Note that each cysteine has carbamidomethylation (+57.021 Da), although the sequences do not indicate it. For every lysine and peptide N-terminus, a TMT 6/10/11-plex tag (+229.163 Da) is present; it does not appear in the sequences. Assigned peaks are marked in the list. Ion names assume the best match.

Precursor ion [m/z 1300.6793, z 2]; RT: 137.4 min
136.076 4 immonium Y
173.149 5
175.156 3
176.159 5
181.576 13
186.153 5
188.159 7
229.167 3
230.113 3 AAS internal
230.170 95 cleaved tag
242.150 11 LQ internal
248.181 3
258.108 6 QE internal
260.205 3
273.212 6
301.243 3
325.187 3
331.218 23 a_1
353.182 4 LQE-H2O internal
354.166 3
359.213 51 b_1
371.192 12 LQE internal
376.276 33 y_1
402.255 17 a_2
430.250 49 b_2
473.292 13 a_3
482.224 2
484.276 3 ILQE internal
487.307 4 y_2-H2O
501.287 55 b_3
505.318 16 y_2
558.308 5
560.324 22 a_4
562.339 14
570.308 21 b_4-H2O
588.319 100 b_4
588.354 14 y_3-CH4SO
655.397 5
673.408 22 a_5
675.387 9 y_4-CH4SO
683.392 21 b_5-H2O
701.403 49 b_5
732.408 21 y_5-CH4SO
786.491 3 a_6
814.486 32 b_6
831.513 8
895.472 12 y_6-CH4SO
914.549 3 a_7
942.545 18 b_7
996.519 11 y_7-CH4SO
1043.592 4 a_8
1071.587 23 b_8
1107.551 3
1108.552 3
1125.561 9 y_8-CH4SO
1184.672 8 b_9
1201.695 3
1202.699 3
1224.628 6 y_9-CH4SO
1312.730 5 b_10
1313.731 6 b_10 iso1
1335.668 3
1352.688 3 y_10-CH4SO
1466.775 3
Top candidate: EAASILQELQVETYGSM(ox)EK (confident, 99%)
Elemental formula: C107[13C]8H188N24[15N]2O39S | Precursor mass error: -0.6 ppm | Backbone bonds with an ion: 12 of 18 | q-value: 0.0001 | Source protein: 26S proteasome non-ATPase regulatory subunit 12 (Psmd12, Q9D8W5) | Organism: Mus musculus | Measured neutral mass: 2599.344 Da | Order not fixed by the main ion series: V11-M17

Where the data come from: The sample was sourced from Mus musculus. The study asks how loss of the kinases NDR1 and NDR2 in neurons affects brain proteostasis, endocytosis and autophagy. Hippocampi from five neuron-specific Ndr1/2 double knockout mice and five control littermates at postnatal day 20 were TMT 10-plex labelled and analysed for total proteome and phosphoproteome. Only two runs are deposited: one high-pH fraction of the total proteome acquired with two fragmentation methods. Digested with trypsin. Measured on Orbitrap Eclipse (HCD).